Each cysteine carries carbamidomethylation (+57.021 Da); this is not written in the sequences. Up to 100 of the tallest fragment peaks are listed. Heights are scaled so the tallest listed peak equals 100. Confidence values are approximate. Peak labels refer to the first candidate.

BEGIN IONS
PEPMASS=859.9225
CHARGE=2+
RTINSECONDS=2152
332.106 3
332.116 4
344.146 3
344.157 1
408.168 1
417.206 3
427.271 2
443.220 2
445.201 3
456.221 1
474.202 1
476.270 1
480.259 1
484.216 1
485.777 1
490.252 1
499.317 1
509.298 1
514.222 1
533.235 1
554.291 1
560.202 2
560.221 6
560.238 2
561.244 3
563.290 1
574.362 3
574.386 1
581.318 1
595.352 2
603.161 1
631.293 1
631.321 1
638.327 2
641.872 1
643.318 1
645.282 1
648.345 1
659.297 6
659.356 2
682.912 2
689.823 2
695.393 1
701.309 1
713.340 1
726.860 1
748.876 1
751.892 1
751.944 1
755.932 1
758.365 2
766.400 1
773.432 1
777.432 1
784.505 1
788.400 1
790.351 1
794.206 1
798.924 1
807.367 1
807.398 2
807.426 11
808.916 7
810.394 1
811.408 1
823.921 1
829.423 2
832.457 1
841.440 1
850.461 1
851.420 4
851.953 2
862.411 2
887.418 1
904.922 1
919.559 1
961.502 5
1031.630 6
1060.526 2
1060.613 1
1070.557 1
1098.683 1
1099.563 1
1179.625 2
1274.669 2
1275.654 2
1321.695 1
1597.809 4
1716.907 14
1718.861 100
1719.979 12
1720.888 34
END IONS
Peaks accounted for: y5 574.362 | y7 +EE 832.457 | y8 +E 961.502 | y11 +DVV 1274.669 | y13(2+) +DL 751.892 | b3 +SED 332.106 | b4 +L 445.201 | b5 +D 560.221 | b6 +V 659.297 | b7 +V 758.365 | b8 +E 887.418 | y14-H2O(2+) 807.398 | a4 417.206 | parent-NH3(2+) 851.420 | parent 1718.861
Best candidate: SEDLDVVEEEADLKK [0.90]
Mods: none
Error: +2.7 ppm
Intensity explained: 43%
Backbone bonds with an ion: 8 of 14
Observed mass: 1717.830 Da
Order not shown by the fragments: S1-E2, A11-K15

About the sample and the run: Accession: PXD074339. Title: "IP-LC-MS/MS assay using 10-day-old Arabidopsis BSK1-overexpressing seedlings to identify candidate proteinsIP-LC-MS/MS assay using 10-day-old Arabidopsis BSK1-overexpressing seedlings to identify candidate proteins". The sample analysed here came from Arabidopsis thaliana. The protein sample was treated with trypsin for digestion. Which instrument and fragmentation? timsTOF Pro and CID.